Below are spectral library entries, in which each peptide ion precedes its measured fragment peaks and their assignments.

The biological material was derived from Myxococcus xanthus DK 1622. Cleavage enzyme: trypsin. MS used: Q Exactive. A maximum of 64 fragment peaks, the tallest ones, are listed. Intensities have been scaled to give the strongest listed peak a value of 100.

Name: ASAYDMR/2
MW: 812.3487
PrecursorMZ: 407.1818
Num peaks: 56
60.045 15 immonium S
66.608 3
66.612 5
66.615 2
70.066 17
72.082 8
83.061 14
84.045 2
84.081 9
86.061 4
86.097 8
87.056 2
101.071 4
104.053 5 immonium M
110.072 2
112.087 3 immonium R-NH3
113.071 17
115.087 2
120.081 1
129.066 1
129.103 8
130.086 3
131.082 74 a2
136.076 25 immonium Y
141.066 11 b2-H2O
147.113 2
158.092 5 y1-NH3
159.076 45 b2
167.081 7
169.097 3
174.070 1
175.119 16 y1
187.107 2
207.113 11 internal AY-CO
212.103 15 b3-H2O
235.107 3 internal AY
247.074 1 internal DM
272.172 5
279.098 2 internal YD
289.133 5 y2-NH3
292.630 4 y4(2+)
300.676 6
306.159 100 y2
342.130 2
350.135 4 internal AYD
404.160 2 y3-NH3
421.186 20 y3
432.258 3
503.293 5
517.273 2
584.250 26 y4
600.343 4
655.287 34 y5
724.307 3 y6-H2O
742.319 15 y6
752.301 2
Probability: 99%

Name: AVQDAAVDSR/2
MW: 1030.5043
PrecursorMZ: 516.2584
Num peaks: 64
72.082 64 immonium V
74.061 8
84.045 26 immonium Q-NH3
84.081 24
86.097 19
88.040 7 immonium D
101.071 51 immonium Q
101.108 3
102.055 7
104.053 7
110.072 15
112.087 7 immonium R-NH3
112.112 3
115.087 8 internal AA-CO
120.081 8
129.103 28
130.087 11
136.076 3
143.082 12 internal AA
143.118 100 a2
144.066 4
147.113 15
155.118 9
158.092 7 y1-NH3
169.134 7
171.113 40 b2
173.092 7
175.119 36 y1
189.087 8
197.128 11
204.135 18
214.118 8
218.150 4
226.082 3
227.066 7
228.135 3 internal VQ
244.093 19 internal QD
258.108 6 internal DAA
262.151 94 y2
275.172 7
276.167 8
290.145 4
298.103 10
299.171 6 b3
315.129 4 internal QDA
369.139 16
377.178 23 y3
389.214 7
422.202 25 y8-H2O(2+)
466.737 11
476.248 23 y4
488.282 7
507.265 8
547.285 24 y5
582.251 7
585.284 9
600.340 7
618.321 34 y6
733.345 34 y7
814.405 5
835.416 3
843.393 6 y8-H2O
844.378 8 y8-NH3
861.404 27 y8
Probability: 99%

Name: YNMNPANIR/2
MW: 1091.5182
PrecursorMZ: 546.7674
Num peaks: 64
84.045 6
84.081 7
86.097 100 immonium L/I
87.056 5 immonium N
101.071 5
102.056 7
104.053 13 immonium M
110.072 11
112.087 5 immonium R-NH3
115.087 6
120.081 16
129.103 11
130.087 4
136.076 86 immonium Y
143.082 4
143.118 8
147.113 5
155.082 3
157.134 4
158.093 5 y1-NH3
159.077 5
169.133 3
171.113 6
173.129 3
175.119 30 y1
185.129 4
185.165 69
187.072 6
191.082 5
201.124 3
213.160 24
228.135 4 internal NI
232.140 4
233.092 17
237.123 5
246.091 6 internal NM
250.119 7 a2
261.088 10 b2-NH3
278.114 39 b2
283.138 5 internal NPA
285.672 6 y5(2+)
288.203 5 y2
289.162 13
325.669 5
402.247 3 y3
461.149 6
470.272 3
473.285 5 y4
553.311 4 y5-NH3
570.336 56 y5
661.293 3
680.369 4
684.380 21 y6
721.382 6
767.404 6
807.416 5
808.414 12
815.418 24 y7
827.387 4
878.447 10
879.451 42
881.446 20
929.460 4 y8
940.431 4
Probability: 99%

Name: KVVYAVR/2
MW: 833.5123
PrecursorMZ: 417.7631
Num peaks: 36
66.509 42
69.071 2
70.066 20
72.082 35 immonium V
74.061 4
80.524 2
84.045 8
84.081 100 immonium K-NH3
86.097 63
97.220 3
101.072 4
101.108 8 a1
102.056 4
110.072 18
115.087 2
129.102 84
130.087 3
136.076 3 immonium Y
157.134 3
159.076 3
162.304 2
165.507 2
173.129 4
175.119 32 y1
183.149 22
187.072 2
200.175 2 a2
211.145 8 b2-NH3
334.176 2 internal VYA
339.635 2
345.226 3 y3
397.578 2
508.290 16 y4
607.357 39 y5
706.424 27 y6
716.411 4
Probability: 99%

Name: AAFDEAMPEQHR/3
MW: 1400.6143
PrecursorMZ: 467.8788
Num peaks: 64
101.071 6 immonium Q
102.055 8 immonium E
104.053 13 immonium M
105.066 3
110.072 12 immonium H
115.087 35 a2
120.081 100 immonium F
127.087 4
129.102 17
130.086 3
136.076 5
142.123 4
143.082 22 b2
143.118 3
147.113 6
155.081 5
157.108 5 y1-H2O
165.102 6
173.092 8 internal EA-CO
175.090 3
175.119 24 y1
183.077 4 internal EA-H2O
183.113 6
187.144 7
191.118 10
197.129 4
201.087 11 internal EA
201.123 6
215.138 6
216.098 8
217.080 5 internal DE-CO
223.155 4
229.118 3
235.107 9 internal FD-CO
244.165 8
245.077 22 internal DE
248.161 3
251.150 6
263.102 18 internal FD
312.182 5 y2
316.114 28 internal DEA
333.669 25 y5(2+)
355.163 3 internal PEQ
392.144 8 internal FDE
396.272 8
399.192 4 y6(2+)
409.210 4
440.237 11 y3
451.230 4
463.183 8 internal AFDE
504.277 7
505.281 8
569.280 7 y4
619.303 7
620.306 13
649.310 5 y5-NH3
659.410 7
666.331 76 y5
684.405 5
733.391 5
797.367 12 y6
859.487 5
868.410 10 y7
997.448 3 y8
Probability: 99%